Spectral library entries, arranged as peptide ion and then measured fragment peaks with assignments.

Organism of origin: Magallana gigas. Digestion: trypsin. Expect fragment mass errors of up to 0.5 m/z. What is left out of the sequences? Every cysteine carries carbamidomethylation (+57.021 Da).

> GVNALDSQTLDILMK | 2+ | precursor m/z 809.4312
391.34 199 y3
455.33 150 b5
619.40 257 y5
668.66 115
731.57 216 y13 2+
732.52 160
783.10 648
785.48 128 b8
791.68 322
793.61 200
797.44 187
799.81 144
800.60 367 precursor-H2O 2+
833.39 315 y7
883.27 173
889.73 140
900.90 121
901.71 152
915.60 999
921.16 176
945.72 119
948.60 235
953.95 322
954.71 127
961.39 294
999.43 130 b10
1002.91 214
1010.56 165
1011.31 114
1018.45 315
1019.52 164
1048.59 338 y9
1114.39 118
1145.63 128 y10-H2O
1163.62 688 y10
1164.61 135 y10 isotope
1227.63 275 b12
1276.67 215 y11
1340.71 161 b13
1471.73 128 b14
Est. probability: 99%